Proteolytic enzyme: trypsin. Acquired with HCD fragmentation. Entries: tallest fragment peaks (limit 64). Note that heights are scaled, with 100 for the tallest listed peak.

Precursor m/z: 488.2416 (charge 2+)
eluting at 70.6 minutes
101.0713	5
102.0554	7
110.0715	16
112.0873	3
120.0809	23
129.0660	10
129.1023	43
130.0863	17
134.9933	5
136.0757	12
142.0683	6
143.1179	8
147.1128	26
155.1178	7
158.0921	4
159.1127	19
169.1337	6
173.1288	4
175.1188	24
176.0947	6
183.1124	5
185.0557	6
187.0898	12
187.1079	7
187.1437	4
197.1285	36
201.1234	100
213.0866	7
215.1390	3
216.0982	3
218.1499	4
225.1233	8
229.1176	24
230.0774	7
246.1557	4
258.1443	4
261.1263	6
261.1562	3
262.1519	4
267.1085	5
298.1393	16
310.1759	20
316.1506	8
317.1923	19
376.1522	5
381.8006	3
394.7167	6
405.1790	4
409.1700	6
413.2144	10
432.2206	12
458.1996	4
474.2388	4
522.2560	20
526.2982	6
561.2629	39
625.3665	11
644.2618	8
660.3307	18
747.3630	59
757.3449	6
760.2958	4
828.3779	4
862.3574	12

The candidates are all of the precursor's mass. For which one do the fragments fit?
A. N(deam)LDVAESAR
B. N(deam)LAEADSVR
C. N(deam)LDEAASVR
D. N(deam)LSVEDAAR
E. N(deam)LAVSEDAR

It's D: N(deam)LSVEDAAR.

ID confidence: 99%
Marked peaks: 102.0554 -> Imm-E, 112.0873 -> Imm-R-NH3, 158.0921 -> y1-NH3, 159.1127 -> SV-CO internal, 175.1188 -> y1, 187.1079 -> SV internal, 201.1234 -> a2, 229.1176 -> b2, 246.1557 -> y2, 298.1393 -> b3-H2O, 316.1506 -> b3, 317.1923 -> y3, 432.2206 -> y4, 561.2629 -> y5, 660.3307 -> y6, 747.3630 -> y7